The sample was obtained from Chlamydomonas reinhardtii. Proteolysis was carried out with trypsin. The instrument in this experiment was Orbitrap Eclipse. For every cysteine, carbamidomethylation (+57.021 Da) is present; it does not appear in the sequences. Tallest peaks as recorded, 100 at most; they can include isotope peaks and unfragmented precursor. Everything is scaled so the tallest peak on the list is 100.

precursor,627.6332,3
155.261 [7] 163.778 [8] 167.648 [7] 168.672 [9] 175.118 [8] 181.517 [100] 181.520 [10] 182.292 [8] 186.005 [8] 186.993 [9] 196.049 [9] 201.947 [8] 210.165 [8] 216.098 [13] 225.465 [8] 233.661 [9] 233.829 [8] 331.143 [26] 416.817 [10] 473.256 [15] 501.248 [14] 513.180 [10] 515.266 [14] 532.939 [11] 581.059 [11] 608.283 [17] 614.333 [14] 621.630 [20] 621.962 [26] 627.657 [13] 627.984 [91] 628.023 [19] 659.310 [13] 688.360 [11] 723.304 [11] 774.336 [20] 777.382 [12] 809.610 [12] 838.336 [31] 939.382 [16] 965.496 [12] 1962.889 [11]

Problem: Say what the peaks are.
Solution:
838.336	y7
331.143	b3
621.962	parent-NH3^3
621.630	parent-H2O^3
774.336	y7-CH4SO
608.283	y5
939.382	y8
515.266	b5
614.333	b6
659.310	y6-CH4SO
723.304	y6
175.118	y1

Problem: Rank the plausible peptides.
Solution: CGILAVLNTTDDSQAM(+15.99)R
Probability correct: 0.99